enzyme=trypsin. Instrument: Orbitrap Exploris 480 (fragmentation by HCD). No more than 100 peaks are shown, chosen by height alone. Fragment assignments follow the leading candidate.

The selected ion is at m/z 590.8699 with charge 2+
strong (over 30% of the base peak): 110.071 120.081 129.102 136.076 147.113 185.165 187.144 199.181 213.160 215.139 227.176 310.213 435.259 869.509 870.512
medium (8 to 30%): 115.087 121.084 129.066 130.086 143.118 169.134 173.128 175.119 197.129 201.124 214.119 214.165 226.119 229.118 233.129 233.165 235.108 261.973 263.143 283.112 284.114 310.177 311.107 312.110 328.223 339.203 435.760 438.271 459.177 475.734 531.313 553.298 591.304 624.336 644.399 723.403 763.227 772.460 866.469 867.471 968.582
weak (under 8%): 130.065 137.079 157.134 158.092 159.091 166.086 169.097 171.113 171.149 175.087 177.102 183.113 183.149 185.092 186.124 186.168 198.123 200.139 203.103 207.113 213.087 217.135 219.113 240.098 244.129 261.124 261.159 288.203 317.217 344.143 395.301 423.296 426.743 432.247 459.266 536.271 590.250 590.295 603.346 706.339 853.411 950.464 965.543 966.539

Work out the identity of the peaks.
y1 147.113
y3 317.217
y4 432.247
y5 531.313
y6 644.399
y7 772.460
y8 869.509
y8^2+ 435.259
y9 968.582
b2 213.160
y1-18 129.102
y1-17 130.086
y8-17^2+ 426.743
a2 185.165
int(LVP) 310.213
int(PQI) 339.203
int(LVPQ) 438.271
int(PQIVD) 553.298
int(PQIVDA) 624.336
a2 isotope 186.168
b2 isotope 214.165
y8^2+ isotope 435.760
y8 isotope 870.512

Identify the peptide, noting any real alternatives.
1. VLVPQIVDAVK - 99%

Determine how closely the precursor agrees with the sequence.
Referenced to the computed m/z of 590.8686, the error is +2.1 ppm.

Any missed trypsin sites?
No, none.